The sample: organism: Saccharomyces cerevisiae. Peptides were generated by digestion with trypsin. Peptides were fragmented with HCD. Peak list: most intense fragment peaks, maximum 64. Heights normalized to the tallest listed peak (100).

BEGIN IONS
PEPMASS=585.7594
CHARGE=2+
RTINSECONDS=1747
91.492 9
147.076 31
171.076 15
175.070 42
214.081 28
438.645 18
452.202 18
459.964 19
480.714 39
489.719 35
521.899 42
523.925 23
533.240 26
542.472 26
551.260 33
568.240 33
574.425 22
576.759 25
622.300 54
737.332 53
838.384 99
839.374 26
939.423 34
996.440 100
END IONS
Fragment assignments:
551.260 → y5
622.300 → y6
737.332 → y7
838.384 → y8
939.423 → y9
996.440 → y10
175.070 → b2
489.719 → y10-H2O(2+)
533.240 → y11-H2O(2+)
214.081 → b3-H2O
147.076 → a2
576.759 → p-H2O(2+)
Putative IDs:
1. SSGTTDASTSEK	99%
Modified residues: none | Molecular formula: C44H75N13O24 | Calculated monoisotopic mass: 1169.5048 Da | Precursor error: -0.5 ppm | Bonds covered: 6 of 11 | Observed mass: 1169.504 Da